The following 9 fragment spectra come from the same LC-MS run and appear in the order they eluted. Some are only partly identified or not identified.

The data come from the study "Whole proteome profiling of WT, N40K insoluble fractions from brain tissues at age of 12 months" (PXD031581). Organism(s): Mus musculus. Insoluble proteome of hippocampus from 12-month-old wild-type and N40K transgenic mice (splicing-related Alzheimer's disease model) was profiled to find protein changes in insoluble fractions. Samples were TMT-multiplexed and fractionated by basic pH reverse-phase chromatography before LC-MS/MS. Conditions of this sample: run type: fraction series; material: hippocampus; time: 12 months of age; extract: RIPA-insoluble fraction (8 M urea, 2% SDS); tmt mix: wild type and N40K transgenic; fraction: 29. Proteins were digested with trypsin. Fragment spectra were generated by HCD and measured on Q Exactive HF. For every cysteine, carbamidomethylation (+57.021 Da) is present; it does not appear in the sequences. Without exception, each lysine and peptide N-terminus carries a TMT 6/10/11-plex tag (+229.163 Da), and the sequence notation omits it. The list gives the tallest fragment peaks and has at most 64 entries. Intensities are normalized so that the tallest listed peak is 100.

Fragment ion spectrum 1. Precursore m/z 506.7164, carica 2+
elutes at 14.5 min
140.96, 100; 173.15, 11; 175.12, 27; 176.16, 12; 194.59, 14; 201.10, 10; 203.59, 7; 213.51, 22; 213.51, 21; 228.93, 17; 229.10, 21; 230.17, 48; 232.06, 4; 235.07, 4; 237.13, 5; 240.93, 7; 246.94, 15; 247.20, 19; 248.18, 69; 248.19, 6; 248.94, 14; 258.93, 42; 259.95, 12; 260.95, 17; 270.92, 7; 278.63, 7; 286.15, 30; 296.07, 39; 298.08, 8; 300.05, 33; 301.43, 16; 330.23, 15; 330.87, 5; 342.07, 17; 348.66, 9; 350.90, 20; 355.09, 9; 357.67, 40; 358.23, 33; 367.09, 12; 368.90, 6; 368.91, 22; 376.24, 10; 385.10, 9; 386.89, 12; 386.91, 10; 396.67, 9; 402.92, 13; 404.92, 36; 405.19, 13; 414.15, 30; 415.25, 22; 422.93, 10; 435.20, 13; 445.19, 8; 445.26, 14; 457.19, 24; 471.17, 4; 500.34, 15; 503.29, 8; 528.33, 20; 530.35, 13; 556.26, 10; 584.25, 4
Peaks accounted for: no assignments
Top candidate: unidentified

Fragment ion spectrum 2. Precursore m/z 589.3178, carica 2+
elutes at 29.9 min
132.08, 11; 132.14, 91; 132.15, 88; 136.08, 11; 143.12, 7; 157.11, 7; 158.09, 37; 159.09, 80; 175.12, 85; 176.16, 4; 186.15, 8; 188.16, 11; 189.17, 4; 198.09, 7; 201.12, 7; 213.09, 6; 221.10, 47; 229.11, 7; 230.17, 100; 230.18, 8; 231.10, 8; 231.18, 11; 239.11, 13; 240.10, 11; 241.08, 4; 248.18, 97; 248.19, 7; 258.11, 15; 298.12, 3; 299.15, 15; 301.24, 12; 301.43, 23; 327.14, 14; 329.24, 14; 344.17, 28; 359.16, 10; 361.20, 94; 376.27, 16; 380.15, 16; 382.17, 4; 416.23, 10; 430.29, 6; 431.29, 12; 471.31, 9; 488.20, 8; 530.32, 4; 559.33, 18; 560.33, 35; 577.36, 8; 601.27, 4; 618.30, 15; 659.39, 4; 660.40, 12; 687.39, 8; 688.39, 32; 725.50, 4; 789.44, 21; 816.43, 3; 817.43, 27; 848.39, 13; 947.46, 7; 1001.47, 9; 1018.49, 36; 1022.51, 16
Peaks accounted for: 175.12 (y1+ +R), 361.20 (y2+ +W), 618.30 (y4+ +QE), 848.39 (y6+ +TE), 329.24 (b1+ +V), 430.29 (b2+ +T), 559.33 (b3+ +E), 687.39 (b4+ +Q), 816.43 (b5+ +E), 157.11 (y1-H2O+), 158.09 (y1-NH3+), 344.17 (y2-NH3+), 601.27 (y4-NH3+), 301.24 (a1+), 659.39 (a4+), 359.16 (int. TEQ), 488.20 (int. TEQE), 159.09 (immonium W), 230.17 (intact tag), 560.33 (b3+ isotope), 660.40 (a4+ isotope), 688.39 (b4+ isotope), 817.43 (b5+ isotope)
Top candidate: VTEQEWR selected as M+1 (prob. 80%)

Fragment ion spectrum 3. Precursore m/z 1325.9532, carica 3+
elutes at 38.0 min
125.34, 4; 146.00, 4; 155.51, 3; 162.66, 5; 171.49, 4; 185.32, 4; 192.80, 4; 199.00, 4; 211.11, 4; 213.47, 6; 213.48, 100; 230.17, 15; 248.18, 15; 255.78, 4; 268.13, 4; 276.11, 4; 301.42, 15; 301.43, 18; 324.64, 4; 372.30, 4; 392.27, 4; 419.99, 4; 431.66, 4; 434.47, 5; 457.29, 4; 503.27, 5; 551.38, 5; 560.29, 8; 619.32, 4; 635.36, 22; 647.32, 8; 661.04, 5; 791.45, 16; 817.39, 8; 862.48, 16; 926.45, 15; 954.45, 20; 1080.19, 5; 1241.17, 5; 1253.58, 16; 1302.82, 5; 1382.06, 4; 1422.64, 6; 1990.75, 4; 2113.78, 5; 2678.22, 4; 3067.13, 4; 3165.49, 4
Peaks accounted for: no assignments
Top candidate: unidentified

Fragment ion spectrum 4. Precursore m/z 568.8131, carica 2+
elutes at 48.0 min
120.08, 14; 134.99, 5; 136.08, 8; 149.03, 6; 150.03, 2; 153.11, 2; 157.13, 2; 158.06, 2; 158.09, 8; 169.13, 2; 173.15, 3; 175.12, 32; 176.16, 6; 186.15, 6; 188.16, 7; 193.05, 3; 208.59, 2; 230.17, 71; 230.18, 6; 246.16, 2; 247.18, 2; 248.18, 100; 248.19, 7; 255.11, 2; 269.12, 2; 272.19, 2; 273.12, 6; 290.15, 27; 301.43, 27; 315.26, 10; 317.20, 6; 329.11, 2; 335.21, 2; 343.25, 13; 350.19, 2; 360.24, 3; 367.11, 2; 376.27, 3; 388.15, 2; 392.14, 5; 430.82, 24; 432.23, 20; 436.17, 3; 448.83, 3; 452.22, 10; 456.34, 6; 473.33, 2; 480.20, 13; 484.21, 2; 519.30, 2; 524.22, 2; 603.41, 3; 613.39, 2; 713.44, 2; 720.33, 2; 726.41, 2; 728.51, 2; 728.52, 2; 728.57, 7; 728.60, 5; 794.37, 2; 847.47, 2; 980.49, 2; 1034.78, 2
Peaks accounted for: 175.12 (y1+ +R), 290.15 (y2+ +D), 794.37 (y6+), 343.25 (b1+ +I), 456.34 (b2+ +I), 603.41 (b3+ +F), 847.47 (b5+ +ED), 158.09 (y1-NH3+), 273.12 (y2-NH3+), 388.15 (y3-NH3+), 315.26 (a1+), 392.14 (int. FED), 120.08 (immonium F), 230.17 (intact tag)
Top candidate: IIFEDDR (prob. 65%)

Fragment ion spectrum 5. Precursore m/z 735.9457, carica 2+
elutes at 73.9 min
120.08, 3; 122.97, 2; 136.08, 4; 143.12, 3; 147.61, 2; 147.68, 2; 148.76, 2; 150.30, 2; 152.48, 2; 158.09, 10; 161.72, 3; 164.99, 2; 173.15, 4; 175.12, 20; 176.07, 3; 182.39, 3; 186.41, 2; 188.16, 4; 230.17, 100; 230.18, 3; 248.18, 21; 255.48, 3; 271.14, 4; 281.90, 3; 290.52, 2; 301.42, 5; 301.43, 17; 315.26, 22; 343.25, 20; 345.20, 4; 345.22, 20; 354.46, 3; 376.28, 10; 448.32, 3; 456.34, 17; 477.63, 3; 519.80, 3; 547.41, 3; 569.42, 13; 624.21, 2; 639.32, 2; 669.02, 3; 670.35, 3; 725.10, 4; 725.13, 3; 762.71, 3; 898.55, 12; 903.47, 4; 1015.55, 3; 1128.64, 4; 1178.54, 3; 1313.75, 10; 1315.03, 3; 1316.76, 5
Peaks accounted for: 175.12 (y1+ +R), 345.22 (y3+ +GI), 1015.55 (y9+), 1128.64 (y10+ +L), 343.25 (b1+ +L), 456.34 (b2+ +L), 569.42 (b3+ +L), 898.55 (b6+ +SQN), 158.09 (y1-NH3+), 670.35 (y6-NH3+), 315.26 (a1+), 230.17 (intact tag)
Top candidate: LLLSQNVEGIR (prob. 80%)

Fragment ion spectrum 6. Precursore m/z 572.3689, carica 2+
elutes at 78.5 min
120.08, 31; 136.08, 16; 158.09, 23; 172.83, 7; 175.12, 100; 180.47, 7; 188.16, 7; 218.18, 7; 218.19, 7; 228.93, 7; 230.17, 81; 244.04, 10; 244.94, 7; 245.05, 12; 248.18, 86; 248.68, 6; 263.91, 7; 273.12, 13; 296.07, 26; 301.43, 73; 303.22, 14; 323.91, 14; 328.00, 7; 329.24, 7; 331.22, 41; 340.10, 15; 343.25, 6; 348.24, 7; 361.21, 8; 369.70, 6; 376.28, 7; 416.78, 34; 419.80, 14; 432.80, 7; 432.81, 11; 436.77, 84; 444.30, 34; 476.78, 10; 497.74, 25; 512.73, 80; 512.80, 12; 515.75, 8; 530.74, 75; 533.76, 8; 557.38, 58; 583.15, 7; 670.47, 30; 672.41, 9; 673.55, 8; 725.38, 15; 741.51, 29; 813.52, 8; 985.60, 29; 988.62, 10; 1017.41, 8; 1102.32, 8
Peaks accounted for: 175.12 (y1+ +R), 813.52 (y7+), 331.22 (b1+ +T), 444.30 (b2+ +L), 557.38 (b3+ +L), 670.47 (b4+ +L), 741.51 (b5+ +A), 158.09 (y1-NH3+), 273.12 (y2-NH3+), 303.22 (a1+), 230.17 (intact tag)
Top candidate: TLLLAIDR (prob. 80%)

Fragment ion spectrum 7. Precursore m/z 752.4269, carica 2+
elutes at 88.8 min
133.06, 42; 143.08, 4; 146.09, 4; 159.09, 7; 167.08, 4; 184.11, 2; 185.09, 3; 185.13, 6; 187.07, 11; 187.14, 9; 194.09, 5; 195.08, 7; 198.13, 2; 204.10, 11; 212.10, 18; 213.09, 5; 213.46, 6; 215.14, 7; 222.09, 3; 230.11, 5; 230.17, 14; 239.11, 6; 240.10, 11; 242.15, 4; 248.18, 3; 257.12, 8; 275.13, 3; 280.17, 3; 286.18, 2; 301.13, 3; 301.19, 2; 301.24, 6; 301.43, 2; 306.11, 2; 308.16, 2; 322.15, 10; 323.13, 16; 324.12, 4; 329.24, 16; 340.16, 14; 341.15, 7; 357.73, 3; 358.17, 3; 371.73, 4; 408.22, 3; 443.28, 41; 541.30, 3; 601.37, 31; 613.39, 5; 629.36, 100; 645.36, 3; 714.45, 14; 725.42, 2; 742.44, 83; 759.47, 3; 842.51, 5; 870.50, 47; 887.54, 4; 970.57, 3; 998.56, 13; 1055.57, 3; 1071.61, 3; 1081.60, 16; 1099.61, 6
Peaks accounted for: no assignments
Top candidate: unknown

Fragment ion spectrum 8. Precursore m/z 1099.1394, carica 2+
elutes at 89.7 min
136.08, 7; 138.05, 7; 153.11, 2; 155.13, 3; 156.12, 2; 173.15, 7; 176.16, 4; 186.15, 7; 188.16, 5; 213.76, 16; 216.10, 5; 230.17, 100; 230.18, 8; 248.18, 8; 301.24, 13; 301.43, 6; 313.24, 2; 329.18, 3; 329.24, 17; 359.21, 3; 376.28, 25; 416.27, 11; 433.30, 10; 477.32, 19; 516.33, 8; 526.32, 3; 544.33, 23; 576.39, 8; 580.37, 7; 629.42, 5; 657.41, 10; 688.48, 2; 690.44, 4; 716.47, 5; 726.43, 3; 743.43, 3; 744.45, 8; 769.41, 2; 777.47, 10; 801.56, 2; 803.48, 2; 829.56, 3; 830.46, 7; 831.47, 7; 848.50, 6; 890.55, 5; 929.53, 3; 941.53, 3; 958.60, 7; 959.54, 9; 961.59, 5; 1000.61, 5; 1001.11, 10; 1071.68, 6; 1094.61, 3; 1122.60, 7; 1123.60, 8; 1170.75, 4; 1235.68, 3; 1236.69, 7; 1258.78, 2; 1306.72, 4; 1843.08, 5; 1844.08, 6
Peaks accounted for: no assignments
Top candidate: none found

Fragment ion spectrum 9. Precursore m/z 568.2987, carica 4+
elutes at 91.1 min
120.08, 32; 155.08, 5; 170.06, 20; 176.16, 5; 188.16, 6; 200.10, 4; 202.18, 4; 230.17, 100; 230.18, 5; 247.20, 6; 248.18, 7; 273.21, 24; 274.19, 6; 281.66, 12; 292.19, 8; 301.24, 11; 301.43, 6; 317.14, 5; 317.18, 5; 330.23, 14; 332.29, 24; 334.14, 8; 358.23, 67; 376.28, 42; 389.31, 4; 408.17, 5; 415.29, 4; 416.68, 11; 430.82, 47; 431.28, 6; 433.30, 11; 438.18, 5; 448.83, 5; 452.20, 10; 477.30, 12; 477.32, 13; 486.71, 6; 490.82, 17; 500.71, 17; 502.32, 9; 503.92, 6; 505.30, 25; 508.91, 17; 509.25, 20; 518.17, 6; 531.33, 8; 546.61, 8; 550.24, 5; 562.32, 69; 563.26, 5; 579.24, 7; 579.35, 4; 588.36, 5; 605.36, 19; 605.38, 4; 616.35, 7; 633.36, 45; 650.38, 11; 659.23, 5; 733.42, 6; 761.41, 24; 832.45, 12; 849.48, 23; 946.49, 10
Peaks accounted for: no assignments
Top candidate: none found